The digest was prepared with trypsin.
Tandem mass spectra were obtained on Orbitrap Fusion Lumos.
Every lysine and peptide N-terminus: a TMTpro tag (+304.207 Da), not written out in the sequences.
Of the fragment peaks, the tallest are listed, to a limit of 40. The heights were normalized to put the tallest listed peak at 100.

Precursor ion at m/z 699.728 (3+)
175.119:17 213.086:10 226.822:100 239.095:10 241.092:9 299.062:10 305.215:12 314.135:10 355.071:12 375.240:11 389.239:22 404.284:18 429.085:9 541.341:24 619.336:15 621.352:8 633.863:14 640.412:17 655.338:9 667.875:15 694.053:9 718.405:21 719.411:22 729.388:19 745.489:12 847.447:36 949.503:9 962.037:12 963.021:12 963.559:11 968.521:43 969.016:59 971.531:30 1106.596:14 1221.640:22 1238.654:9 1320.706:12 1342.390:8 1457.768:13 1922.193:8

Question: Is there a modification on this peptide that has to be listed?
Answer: No, none.

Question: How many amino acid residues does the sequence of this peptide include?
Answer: Number of residues: 13.

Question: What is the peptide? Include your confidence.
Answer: VHVHVEEGSPKDR (0.99)

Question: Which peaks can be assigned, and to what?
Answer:
y1	175.119
y6	963.559
y8	1221.640
y9	1320.706
y10	1457.768
y10++	729.388
y12++	847.447
b1	404.284
b2	541.341
b3	640.412
b4++	389.239
b12++	962.037
parent-NH3+++	694.053
cleaved tag	305.215

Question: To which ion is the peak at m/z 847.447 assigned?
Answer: m/z 847.447: y12++, the last 12 residues (HVHVEEGSPKDR), charge 2+.

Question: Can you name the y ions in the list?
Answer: y1, y6, y8, y9, y10 and y12.

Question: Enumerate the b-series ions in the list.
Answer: b1, b2, b3, b4 and b12.

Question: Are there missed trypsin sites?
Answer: 1: after K11.